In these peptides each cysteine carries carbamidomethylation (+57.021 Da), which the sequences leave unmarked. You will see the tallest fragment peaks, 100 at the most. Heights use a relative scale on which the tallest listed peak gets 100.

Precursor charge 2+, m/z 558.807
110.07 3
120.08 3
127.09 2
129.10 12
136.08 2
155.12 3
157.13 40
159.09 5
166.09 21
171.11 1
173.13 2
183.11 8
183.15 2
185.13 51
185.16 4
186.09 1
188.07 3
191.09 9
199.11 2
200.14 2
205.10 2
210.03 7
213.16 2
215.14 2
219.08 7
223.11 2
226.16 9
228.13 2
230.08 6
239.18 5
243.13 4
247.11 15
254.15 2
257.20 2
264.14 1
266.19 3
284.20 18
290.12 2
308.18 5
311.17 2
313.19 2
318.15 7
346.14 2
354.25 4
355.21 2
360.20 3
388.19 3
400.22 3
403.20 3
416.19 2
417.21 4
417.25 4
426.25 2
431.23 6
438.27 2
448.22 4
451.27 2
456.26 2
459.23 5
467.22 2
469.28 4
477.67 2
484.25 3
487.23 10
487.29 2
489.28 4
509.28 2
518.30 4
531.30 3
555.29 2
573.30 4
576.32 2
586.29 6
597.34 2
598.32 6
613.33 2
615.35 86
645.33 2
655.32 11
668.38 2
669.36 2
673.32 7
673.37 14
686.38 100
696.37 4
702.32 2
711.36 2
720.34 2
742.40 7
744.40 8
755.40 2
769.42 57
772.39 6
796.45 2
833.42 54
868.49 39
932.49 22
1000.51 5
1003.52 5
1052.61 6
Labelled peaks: 686.38 y6, 615.35 y5, 769.42 y7-CH4SO, 833.42 y7, 185.13 b2, 157.13 a2, 868.49 y8-CH4SO, 932.49 y8, 284.20 b3, 247.11 internal VM[Oxidation], 191.09 internal M[Oxidation]A-CO, 219.08 internal M[Oxidation]A, 318.15 internal VM[Oxidation]A, 431.23 b4, 598.32 y5-NH3, 308.18 y5++, 185.16 internal LV-CO, 518.30 y4, 417.21 y7++, 417.25 y3, 243.13 y2-H2O, 360.20 internal LVM[Oxidation], 484.25 internal PTRE, 266.19 b3-H2O, 400.22 y3-NH3, 669.36 y6-NH3, 597.34 y5-H2O, 668.38 y6-H2O, 355.21 internal PTR, 213.16 internal LV, 426.25 internal APTR, 199.11 internal PT, 438.27 b5-CH4SO, 171.11 internal PT-CO
Suggested sequence: ALVM[Oxidation]APTREL
Estimated probability: 99%
Modifications: oxidation on M4
Formula: C48H85N13O15S
Calculated monoisotopic mass: 1115.6009 Da
Matched intensity: 68%
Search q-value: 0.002
From protein: Eukaryotic initiation factor 4A (inf-1, P27639)
Organism: Caenorhabditis elegans
Measured neutral mass: 1115.599 Da

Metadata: The sample under study is from Caenorhabditis elegans. Experimental condition: strain: syp-4::ha(ie29); gfp::cosa-1(meIs8); genotype: HA-tagged SYP-4, GFP-tagged COSA-1; material: meiotic nuclei from germline; time: young adult (48 hours after L1); medium: peptone-enriched nematode growth medium with E. coli OP50; treatment: bait: anti-HA antibody (SYP-4::HA); extract: anti-HA immunoprecipitation, in-gel digestion. The peptides come from proteins digested with chymotrypsin.